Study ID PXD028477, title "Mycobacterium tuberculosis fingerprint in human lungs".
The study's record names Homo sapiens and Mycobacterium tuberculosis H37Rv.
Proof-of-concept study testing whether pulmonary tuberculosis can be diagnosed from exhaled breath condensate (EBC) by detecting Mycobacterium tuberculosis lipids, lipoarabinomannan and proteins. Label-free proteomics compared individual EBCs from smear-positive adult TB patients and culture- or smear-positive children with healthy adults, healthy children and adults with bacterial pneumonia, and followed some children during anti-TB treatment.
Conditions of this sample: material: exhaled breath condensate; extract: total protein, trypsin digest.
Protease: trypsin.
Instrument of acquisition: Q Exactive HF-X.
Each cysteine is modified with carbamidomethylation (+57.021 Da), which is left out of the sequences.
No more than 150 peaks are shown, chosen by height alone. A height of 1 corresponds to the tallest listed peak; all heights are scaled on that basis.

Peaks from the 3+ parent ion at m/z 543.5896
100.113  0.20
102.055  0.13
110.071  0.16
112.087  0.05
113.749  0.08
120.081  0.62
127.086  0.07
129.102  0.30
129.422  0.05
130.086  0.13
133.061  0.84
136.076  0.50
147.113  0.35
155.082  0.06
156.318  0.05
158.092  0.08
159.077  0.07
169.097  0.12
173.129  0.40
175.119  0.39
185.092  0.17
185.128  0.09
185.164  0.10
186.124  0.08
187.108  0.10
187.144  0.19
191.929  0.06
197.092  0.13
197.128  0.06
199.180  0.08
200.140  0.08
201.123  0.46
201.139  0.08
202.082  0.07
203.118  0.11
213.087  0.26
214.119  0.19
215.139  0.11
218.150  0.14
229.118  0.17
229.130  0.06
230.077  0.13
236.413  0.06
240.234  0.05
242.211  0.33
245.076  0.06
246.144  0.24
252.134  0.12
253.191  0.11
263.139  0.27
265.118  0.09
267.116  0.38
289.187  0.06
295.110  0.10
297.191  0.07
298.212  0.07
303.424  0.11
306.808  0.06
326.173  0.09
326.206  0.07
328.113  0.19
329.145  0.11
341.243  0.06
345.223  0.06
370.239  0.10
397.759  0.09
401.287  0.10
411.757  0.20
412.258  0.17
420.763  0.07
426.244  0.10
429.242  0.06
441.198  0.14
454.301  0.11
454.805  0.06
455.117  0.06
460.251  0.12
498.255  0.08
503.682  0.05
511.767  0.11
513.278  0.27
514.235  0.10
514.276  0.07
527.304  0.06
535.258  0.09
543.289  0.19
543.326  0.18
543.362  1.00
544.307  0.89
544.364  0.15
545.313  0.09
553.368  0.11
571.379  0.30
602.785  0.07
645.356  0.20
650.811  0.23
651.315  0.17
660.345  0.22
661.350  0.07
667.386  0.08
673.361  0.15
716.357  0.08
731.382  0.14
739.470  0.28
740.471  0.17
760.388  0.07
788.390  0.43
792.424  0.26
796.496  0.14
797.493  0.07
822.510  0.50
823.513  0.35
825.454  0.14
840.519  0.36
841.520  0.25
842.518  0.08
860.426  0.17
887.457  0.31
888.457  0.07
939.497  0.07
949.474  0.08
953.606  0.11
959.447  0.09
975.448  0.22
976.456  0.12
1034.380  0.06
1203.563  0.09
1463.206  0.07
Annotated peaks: 102.055 is Imm-E, 110.071 is Imm-H, 120.081 is Imm-F, 129.102 is y1-H2O, 130.086 is y1-NH3, 147.113 is y1, 186.124 is a2, 197.092 is b2-NH3, 200.140 is y2-H2O, 201.123 is y2-NH3, 214.119 is b2, 218.150 is y2, 289.187 is y3, 326.173 is internal-PDL, 328.113 is internal-DPD, 329.145 is b3, 426.244 is y4, 441.198 is internal-DPDL, 513.278 is y5, 650.811 is y12++, 651.315 is y12++ 13C, 660.345 is y6, 661.350 is y6 13C, 731.382 is y7, 860.426 is y8, 975.448 is y9, 976.456 is y9 13C, 1203.563 is y11
Leading candidate: VNDPDLDEAFSHAAK
Estimated confidence: almost certain
Mods: none | Chemical formula: C70H105N19O26 | Calculated monoisotopic mass: 1627.7478 Da | Error: -0.5 ppm | From protein: ESX-3 secretion system protein EccA3 (eccA3, P9WPI3) | Location: 202-216 | Protein's organism: Mycobacterium tuberculosis | Observed mass: 1627.747 Da | Cleavage: one end was not made by the enzyme | Stretches of unproven order: V1-N2, D5-L6